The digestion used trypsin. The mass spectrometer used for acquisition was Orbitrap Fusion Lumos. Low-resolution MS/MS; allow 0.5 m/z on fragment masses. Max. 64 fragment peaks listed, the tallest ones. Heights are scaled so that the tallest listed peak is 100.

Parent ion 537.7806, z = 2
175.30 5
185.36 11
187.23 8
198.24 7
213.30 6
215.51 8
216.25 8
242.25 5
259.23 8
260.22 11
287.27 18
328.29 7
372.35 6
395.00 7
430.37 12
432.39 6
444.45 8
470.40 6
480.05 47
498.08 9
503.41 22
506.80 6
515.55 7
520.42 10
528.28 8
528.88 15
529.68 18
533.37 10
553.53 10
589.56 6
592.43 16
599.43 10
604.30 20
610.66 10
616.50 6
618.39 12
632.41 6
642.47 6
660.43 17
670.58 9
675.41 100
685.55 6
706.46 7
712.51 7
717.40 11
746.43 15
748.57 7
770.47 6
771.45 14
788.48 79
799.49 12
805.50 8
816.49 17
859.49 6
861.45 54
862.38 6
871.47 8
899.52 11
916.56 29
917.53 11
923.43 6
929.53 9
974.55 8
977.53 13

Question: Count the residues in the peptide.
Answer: 12 residues in total.

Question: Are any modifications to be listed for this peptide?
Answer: No reportable modification.

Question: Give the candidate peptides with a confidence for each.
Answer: ASGAIGDAGSLR
Conf.: almost certain

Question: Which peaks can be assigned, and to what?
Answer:
175.30: y1
198.24: b3-18
216.25: b3
259.23: a4
287.27: b4
372.35: a5
395.00: y8^2+
430.37: y9^2+
432.39: y4
503.41: y5
528.88: p-18^2+
618.39: y6
675.41: y7
770.47: y8-18
771.45: y8-17
788.48: y8
859.49: y9
899.52: y10-17
916.56: y10
917.53: y10 isotope

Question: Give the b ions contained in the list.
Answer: b3 and b4.

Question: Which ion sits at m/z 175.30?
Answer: The ion y1 gives the peak at m/z 175.30; it corresponds to the last residue (R), charge 1+.